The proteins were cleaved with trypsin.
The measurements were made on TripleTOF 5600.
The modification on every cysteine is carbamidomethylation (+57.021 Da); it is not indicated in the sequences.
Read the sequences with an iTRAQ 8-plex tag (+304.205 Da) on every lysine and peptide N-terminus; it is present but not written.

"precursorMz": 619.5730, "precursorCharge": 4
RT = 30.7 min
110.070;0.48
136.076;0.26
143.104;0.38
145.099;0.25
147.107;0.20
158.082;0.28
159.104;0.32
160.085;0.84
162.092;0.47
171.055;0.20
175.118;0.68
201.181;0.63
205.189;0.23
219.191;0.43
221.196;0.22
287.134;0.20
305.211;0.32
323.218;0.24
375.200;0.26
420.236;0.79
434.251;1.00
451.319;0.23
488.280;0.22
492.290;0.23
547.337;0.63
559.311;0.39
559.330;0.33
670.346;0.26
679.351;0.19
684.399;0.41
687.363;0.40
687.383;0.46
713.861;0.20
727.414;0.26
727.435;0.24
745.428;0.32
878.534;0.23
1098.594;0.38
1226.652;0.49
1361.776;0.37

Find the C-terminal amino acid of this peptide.
Arginine, symbol R.

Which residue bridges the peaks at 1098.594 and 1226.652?
Taking the difference yields 128.058, in agreement with glutamine (Q), residue mass 128.059.

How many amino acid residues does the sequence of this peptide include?
Residues: 17.

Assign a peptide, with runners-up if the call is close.
DMKDQMSASSVQALAER
How sure: very strong

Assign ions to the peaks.
- 175.12: y1
- 287.13: y2-NH3
- 305.21: intact tag
- 375.20: y3
- 420.24: b1
- 488.28: y4
- 492.29: b3^2
- 559.31: y5
- 670.35: y6-NH3
- 679.35: b6^2
- 687.38: y6
- 713.86: b7-H2O^2
- 1098.59: b4
- 1226.65: b5